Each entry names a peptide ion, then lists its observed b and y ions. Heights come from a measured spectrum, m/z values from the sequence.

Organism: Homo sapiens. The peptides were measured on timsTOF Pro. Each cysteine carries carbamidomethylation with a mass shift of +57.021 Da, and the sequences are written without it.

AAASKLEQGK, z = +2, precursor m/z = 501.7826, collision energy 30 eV
204.1343	36	y2+
301.1506	35	b4+
332.1928	39	y3+
461.2354	45	y4+
574.3195	100	y5+
702.4145	24	y6+
789.4465	31	y7+

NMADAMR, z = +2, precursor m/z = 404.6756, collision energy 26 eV
306.1594	23	y2+
377.1966	33	y3+
432.1548	22	b4+
492.2235	56	y4+
563.2606	100	y5+
694.3011	35	y6+

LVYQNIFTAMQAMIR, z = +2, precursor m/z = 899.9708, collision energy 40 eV
376.2231	44	b3+
419.2435	42	y3+
490.2806	39	y4+
504.2816	54	b4+
618.3246	42	b5+
618.3392	48	y5+
731.4086	36	b6+
749.3797	34	y6+
820.4168	40	y7+
878.4771	38	b7+
921.4645	100	y8+
1050.5619	12	b9+
1068.5328	67	y9+
1181.6023	36	b10+
1181.6169	32	y10+
1295.6599	47	y11+
1423.7185	37	y12+
1586.7817	52	y13+

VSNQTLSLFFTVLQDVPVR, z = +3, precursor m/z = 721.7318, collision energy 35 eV
371.2401	46	y3+
429.2092	75	b4+
470.3085	44	y4+
585.3355	38	y5+
587.3350	32	y10++
713.3940	100	y6+
730.3730	24	b7+
826.4781	17	y7+
925.5466	32	y8+
990.5255	61	b9+
1026.5942	39	y9+
1137.5939	34	b10+
1173.6626	21	y10+

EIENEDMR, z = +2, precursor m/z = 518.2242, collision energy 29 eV
306.1594	48	y2+
421.1864	52	y3+
550.2289	36	y4+
664.2719	36	y5+
793.3145	100	y6+

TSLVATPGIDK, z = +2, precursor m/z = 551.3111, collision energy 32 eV
302.1711	33	b3+
375.2238	60	y3+
401.2395	46	b4+
432.2453	34	y4+
529.2980	95	y5+
573.3243	28	b6+
630.3457	28	y6+
701.3828	100	y7+
800.4512	65	y8+
913.5353	34	y9+
1000.5673	33	y10+

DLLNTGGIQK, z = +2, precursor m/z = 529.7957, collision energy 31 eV
275.1714	9	y2+
342.2024	11	b3+
388.2554	8	y3+
445.2769	13	y4+
456.2453	14	b4+
502.2984	66	y5+
557.2930	11	b5+
603.3461	61	y6+
614.3144	13	b6+
671.3359	8	b7+
717.3890	100	y7+
784.4199	10	b8+
830.4730	74	y8+

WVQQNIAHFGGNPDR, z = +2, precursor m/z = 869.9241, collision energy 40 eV
286.1550	40	b2+
387.1987	65	y3+
414.2136	37	b3+
542.2722	76	b4+
558.2631	21	y5+
615.2845	78	y6+
656.3151	44	b5+
762.3529	60	y7+
769.3992	56	b6+
840.4363	27	b7+
899.4119	100	y8+
970.4490	66	y9+
977.4952	4	b8+
1083.5330	34	y10+
1124.5636	23	b9+
1181.5851	28	b10+
1197.5759	9	y11+
1325.6345	25	y12+
1352.6494	16	b12+
1453.6931	20	y13+
1564.7291	12	b14+

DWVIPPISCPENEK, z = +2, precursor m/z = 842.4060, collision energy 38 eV
302.1135	55	b2+
401.1819	92	b3+
514.2660	58	b4+
616.2937	100	y5+
708.3715	49	b6+
776.3243	43	y6+
821.4556	32	b7+
1073.4932	56	y9+
1170.5459	72	y10+

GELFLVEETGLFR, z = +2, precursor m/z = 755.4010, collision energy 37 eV
300.1554	64	b3+
447.2238	54	b4+
560.3079	100	b5+
593.3406	55	y5+
659.3763	67	b6+
722.3832	82	y6+
851.4258	94	y7+
950.4942	61	y8+
1018.5092	71	b9+
1063.5782	63	y9+
1210.6466	27	y10+
1323.7307	58	y11+